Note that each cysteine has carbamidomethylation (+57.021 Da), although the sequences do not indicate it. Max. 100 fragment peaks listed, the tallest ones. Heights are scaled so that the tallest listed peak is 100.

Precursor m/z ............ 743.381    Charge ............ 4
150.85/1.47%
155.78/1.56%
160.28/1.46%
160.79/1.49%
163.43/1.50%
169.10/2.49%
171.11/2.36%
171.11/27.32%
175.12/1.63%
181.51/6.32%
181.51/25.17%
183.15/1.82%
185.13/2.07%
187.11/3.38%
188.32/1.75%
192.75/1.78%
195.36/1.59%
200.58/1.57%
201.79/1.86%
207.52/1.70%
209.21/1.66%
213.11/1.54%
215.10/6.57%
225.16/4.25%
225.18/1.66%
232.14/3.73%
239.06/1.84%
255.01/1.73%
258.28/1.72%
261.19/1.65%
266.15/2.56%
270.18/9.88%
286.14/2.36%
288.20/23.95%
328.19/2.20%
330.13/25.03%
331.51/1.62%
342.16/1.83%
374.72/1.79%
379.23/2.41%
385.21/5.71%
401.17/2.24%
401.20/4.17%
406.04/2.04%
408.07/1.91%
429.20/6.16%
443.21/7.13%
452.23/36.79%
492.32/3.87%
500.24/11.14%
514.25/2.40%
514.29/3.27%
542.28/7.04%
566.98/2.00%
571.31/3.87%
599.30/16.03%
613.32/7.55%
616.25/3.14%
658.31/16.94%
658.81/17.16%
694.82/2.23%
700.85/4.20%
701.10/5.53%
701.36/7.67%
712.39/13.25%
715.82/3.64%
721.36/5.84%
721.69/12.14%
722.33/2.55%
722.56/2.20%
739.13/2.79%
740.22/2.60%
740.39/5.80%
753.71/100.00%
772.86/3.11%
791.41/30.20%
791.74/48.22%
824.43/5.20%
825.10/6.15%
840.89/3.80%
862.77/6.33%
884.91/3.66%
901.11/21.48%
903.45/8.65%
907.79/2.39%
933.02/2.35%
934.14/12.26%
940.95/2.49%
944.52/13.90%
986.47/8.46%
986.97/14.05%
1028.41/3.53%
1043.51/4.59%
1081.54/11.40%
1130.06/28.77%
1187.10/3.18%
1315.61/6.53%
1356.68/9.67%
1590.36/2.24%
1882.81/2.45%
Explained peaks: 175.12 = y1 +R, 288.20 = y2 +L, 903.45 = y7, 452.23 = y7^2, 1315.61 = y11, 658.31 = y11^2, 715.82 = y12^2 +D, 840.89 = y14^2 +HI, 940.95 = y16^2 +LS, 1081.54 = y19^2 +PAI, 721.36 = y19^3, 1130.06 = y20^2 +P, 753.71 = y20^3, 791.41 = y21^3 +L, 824.43 = y22^3 +V, 862.77 = y23^3 +D, 901.11 = y24^3 +D, 934.14 = y25^3 +V, 700.85 = y25^4, 171.11 = b2 +AV, 270.18 = b3 +V, 385.21 = b4 +D, 500.24 = b5 +D, 599.30 = b6 +V, 712.39 = b7 +L, 701.36 = y5-H2O, 571.31 = a6, 739.13 = precursor-NH3^4, 169.10 = internal PA, 185.13 = internal AI, 187.11 = internal VD-CO, 215.10 = internal VD, 266.15 = internal PPA, 328.19 = internal DVL, 330.13 = internal VDD, 379.23 = internal LPPA, 429.20 = internal VVDD, 443.21 = internal DDVL, 492.32 = internal PPAIL, 616.25 = internal PSCRD, 658.81 = y11^2 iso1, 701.10 = y25^4 iso1, 721.69 = y19^3 iso1, 791.74 = y21^3 iso1
First choice: AVVDDVLPPAILSHIDPEADPSCRDLR (very strong, 99%)
Modifications: only the fixed ones
Order not fixed by the main ion series: A1-V2, P9-I11, L12-S13, H14-I15, P17-D20, P21-D25

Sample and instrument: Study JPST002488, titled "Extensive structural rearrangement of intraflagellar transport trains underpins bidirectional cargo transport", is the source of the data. Organism(s): Chlamydomonas reinhardtii. Recorded for this sample: strain: CC-4422 (dhc1b-3, mt+); genotype: dhc1b-3 temperature-sensitive dynein-2 heavy chain mutant; material: cilia; treatment: 34 °C for 10 hours, in situ DSSO cross-linking; medium: Tris-acetate-phosphate (TAP); extract: DSSO cross-linked peptides, size exclusion chromatography fraction; fraction: SEC A4. Digestion protease: trypsin. MS instrument: Orbitrap Eclipse.